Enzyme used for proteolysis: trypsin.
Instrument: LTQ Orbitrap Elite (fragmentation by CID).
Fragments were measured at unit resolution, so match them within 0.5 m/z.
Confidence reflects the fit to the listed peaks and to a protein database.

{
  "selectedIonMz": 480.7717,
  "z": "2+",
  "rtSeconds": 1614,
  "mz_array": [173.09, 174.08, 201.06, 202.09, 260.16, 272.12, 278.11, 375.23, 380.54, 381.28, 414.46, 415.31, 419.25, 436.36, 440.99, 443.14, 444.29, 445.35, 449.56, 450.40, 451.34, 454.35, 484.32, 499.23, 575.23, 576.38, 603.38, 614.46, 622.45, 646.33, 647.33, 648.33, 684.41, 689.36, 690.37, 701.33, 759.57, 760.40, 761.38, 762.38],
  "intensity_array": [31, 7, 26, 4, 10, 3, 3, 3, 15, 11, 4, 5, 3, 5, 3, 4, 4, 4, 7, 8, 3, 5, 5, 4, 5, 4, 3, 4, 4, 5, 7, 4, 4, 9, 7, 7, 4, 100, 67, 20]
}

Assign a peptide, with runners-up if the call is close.
* TVANLSDLK - 0.99

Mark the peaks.
* 760.40 = y7
* 173.09 = a2
* 201.06 = b2
* 380.54 = y7^2
* 260.16 = y2
* 689.36 = y6
* 701.33 = b7
* 575.23 = y5
* 499.23 = b5
* 444.29 = y4-H2O
* 375.23 = y3
* 272.12 = b3

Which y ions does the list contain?
y2, y3, y5, y6 and y7.